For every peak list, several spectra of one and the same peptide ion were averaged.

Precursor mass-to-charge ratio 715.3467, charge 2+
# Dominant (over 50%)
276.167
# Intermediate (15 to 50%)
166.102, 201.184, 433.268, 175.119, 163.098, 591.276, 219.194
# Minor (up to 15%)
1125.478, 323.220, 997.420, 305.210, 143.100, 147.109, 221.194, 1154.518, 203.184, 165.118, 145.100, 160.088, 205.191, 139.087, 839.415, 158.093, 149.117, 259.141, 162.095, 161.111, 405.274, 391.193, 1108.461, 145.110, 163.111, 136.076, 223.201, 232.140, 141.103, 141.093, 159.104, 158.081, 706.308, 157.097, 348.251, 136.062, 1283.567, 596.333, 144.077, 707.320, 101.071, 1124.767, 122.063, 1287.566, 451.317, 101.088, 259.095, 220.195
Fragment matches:
| m/z | ion |
|---|---|
| 175.119 | y1 +R |
| 276.167 | y2 +T |
| 391.193 | y3 +D |
| 591.276 | y5 +AE |
| 706.308 | y6 +N[+0.9840] |
| 997.420 | y8 +YQ |
| 433.268 | b1 +[+304.2054]-Q |
| 596.333 | b2 +Y |
| 839.415 | b4 +QN[+0.9840] |
| 1154.518 | b7 +AED |
| 158.093 | y1-NH3 |
| 259.141 | y2-NH3 |
| 405.274 | a1 |
| 101.071 | Q immonium |
| 136.076 | Y immonium |
| 305.210 | whole tag |
| 707.320 | y6+i |
Hits: {"[+304.2054]-QYQN[+0.9840]AEDTR": "confident"}
Calculated monoisotopic mass: 1428.6788 Da; Protein: NADH-quinone oxidoreductase subunit G (nuoG, P33602); Protein positions: 52-60; Protein's organism: Escherichia coli

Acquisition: The sample material stems from Escherichia coli. Fragmentation technique: HCD.